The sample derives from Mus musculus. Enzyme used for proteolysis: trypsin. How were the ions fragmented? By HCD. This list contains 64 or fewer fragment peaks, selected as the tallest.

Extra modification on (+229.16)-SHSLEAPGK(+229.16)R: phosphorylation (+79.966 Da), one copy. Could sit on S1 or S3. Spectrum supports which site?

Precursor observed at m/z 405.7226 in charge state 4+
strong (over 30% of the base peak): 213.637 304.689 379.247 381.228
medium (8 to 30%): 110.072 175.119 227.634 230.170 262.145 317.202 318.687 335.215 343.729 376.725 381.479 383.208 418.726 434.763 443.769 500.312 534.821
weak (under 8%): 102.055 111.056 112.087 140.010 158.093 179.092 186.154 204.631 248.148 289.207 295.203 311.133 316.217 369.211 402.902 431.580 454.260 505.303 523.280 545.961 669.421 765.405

A modification at S3 accounts for b2 2+ at 227.634, b1 at 317.202 and b2 at 454.260, whereas one at S1 does not. The modification is assigned to S3: (+229.16)-SHS(+79.97)LEAPGK(+229.16)R.

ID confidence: very strong, 99%
Ion assignments: imm E (102.055), imm H (110.072), imm R-NH3 (112.087), y1-NH3 (158.093), y1 (175.119), b2 2+ (227.634), intact tag (230.170), b3-H3PO4 2+ (262.145), a1 (289.207), y3 2+ (295.203), b3 2+ (311.133), b1 (317.202), b4-H3PO4 2+ (318.687), y4-NH3 2+ (335.215), y4 2+ (343.729), y5 2+ (379.247), prec-H3PO4 4+ (381.228), prec-H3PO4 4+ iso1 (381.479), b5-H3PO4 2+ (383.208), b6-H3PO4 2+ (418.726), y6-H2O 2+ (434.763), y6 2+ (443.769), b2 (454.260), y7 2+ (500.312), b3-H3PO4 (523.280), y8-H3PO4 2+ (534.821), y4-NH3 (669.421), b5-H3PO4 (765.405)